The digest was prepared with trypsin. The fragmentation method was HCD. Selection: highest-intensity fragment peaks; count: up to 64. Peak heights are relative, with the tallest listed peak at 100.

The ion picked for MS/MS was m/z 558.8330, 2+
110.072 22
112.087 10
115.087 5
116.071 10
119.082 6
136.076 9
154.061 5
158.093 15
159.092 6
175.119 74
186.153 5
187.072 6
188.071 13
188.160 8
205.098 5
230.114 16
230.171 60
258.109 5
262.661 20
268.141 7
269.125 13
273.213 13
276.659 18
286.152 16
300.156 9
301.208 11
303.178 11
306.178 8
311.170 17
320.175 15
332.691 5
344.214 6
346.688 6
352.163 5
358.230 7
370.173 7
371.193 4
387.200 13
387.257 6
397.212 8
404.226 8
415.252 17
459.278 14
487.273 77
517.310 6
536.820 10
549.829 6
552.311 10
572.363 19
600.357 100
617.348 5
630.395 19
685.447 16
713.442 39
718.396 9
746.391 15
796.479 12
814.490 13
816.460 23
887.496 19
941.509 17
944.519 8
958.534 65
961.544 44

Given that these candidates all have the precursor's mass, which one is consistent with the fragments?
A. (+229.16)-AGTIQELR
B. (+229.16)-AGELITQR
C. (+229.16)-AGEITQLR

Pick B, (+229.16)-AGELITQR. A count of matched b and y ions gives 6 for A, 12 for B and 8 for C.

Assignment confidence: high, 99%
Annotated peaks: 112.087 immonium R-NH3 | 158.093 y1-NH3+ | 175.119 y1+ | 187.072 internal-GE | 230.114 internal-TQ | 230.171 cleaved tag | 273.213 a1+ | 286.152 y2-NH3+ | 300.156 internal-GEL | 301.208 b1+ | 303.178 y2+ | 358.230 b2+ | 387.200 y3-NH3+ | 404.226 y3+ | 459.278 a3+ | 487.273 b3+ | 517.310 y4+ | 549.829 precursor-H2O++ | 572.363 a4+ | 600.357 b4+ | 630.395 y5+ | 685.447 a5+ | 713.442 b5+ | 796.479 b6-H2O+ | 814.490 b6+ | 816.460 y7+